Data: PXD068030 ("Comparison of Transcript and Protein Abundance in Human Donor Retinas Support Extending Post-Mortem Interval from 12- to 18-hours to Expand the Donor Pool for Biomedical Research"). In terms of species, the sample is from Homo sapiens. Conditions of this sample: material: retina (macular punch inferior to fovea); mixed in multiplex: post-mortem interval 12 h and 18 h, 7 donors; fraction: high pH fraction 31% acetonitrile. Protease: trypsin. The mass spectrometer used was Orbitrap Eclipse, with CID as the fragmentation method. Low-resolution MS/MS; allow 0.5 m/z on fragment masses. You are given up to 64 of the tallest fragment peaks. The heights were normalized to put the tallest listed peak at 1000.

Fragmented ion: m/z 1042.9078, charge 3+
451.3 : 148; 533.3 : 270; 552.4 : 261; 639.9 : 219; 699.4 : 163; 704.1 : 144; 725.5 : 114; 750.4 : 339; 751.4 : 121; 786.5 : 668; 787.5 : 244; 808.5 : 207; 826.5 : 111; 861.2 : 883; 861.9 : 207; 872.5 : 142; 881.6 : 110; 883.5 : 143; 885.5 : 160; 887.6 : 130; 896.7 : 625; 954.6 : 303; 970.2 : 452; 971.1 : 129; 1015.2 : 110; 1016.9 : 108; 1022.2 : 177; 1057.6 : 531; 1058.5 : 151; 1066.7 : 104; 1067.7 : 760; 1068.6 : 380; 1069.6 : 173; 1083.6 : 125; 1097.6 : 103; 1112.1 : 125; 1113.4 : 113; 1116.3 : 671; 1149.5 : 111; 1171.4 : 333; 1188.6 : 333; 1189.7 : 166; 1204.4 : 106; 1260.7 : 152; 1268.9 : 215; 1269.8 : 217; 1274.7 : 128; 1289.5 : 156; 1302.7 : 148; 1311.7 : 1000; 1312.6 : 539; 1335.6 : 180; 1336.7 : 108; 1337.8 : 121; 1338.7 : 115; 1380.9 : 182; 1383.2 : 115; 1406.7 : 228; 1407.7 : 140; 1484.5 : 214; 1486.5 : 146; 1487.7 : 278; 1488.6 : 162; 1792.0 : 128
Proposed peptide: (tmtpro)-DLPPGVALPLESNLAFMN(deam)GVSFTK(tmtpro) (confidence 0.98)
PTMs: a TMTpro tag on the N-terminus, deamidation on N18 and a TMTpro tag on K24
Formula: C131[13C]14H230N28[15N]4O41S
Share of listed intensity explained: 53%
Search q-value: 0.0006
Protein match: Iron-sulfur cluster assembly factor IBA57, mitochondrial (IBA57, Q5T440)
Position in protein: 234-257
Organism: Homo sapiens
Residues whose order the peaks leave open: D1-L2, P3-V6, P9-L14, N18-G19
Peak identities: 451.3 (y1); 552.4 (y2); 699.4 (y3); 786.5 (y4); 885.5 (y5); 1057.6 (y7); 1188.6 (y8); 1335.6 (y9); 1406.7 (y10); 533.3 (b2); 883.5 (b6); 954.6 (b7); 1067.7 (b8); 1792.0 (b15); 896.7 (b15++); 970.2 (b16++); 1171.4 (b20++); 808.5 (y12-H2O++); 887.6 (b15-H2O++); 704.1 (y10++ or b11++); 861.2 (b14++ or y13++); 787.5 (y4 M+1); 1058.5 (y7 M+1); 1068.6 (b8 M+1); 1189.7 (y8 M+1); 1336.7 (y9 M+1); 1407.7 (y10 M+1)